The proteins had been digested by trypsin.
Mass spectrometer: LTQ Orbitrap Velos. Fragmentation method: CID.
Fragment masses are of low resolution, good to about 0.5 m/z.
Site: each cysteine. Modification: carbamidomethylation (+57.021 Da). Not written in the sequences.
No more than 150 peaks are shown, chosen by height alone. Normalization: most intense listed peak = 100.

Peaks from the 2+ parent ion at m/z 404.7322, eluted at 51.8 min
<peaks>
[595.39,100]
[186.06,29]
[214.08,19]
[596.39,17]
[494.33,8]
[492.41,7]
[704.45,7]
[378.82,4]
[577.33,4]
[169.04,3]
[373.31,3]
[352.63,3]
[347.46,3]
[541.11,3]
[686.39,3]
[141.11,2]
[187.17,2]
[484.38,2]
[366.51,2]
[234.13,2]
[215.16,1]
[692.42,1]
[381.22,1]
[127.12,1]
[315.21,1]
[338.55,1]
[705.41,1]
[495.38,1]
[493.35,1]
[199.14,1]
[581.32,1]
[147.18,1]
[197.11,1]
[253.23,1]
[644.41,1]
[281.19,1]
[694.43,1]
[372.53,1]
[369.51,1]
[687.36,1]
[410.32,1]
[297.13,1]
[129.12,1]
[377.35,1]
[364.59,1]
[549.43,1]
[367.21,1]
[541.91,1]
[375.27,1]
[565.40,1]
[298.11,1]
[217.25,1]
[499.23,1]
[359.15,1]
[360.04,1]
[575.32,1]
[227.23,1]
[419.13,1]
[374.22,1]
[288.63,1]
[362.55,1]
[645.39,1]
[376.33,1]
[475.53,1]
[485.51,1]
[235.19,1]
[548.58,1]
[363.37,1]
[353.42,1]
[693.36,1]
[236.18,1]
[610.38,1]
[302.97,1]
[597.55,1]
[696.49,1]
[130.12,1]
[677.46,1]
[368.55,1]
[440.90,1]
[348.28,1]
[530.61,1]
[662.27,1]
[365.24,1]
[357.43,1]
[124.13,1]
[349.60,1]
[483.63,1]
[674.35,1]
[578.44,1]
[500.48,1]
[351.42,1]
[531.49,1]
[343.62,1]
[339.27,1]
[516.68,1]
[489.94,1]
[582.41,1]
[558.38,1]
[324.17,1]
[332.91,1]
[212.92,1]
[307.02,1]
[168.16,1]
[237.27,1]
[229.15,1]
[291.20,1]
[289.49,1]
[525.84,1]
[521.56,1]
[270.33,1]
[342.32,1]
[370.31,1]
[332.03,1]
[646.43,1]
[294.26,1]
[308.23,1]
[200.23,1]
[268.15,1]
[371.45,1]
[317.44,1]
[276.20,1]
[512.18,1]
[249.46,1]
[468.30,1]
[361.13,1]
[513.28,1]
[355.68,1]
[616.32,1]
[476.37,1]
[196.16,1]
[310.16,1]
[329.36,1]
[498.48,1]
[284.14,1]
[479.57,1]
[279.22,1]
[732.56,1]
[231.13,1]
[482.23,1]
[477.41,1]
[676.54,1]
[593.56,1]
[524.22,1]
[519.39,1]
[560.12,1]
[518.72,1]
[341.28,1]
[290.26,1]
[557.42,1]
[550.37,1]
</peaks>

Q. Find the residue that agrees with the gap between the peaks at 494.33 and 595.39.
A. The interval measures 101.06 and matches threonine (T), residue mass 101.05.

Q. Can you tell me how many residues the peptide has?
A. Length: 7 residues.

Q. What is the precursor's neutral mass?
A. Applying (m/z − 1.00728) × 2 yields 807.450 Da.

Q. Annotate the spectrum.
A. 494.33 is y4, 595.39 is y5 +T, 214.08 is b2 +NV, 577.33 is y5-18, 186.06 is a2, 495.38 is y4 13C, 578.44 is y5-18 13C, 596.39 is y5 13C

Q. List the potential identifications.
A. {"NVTLFSK": "high"}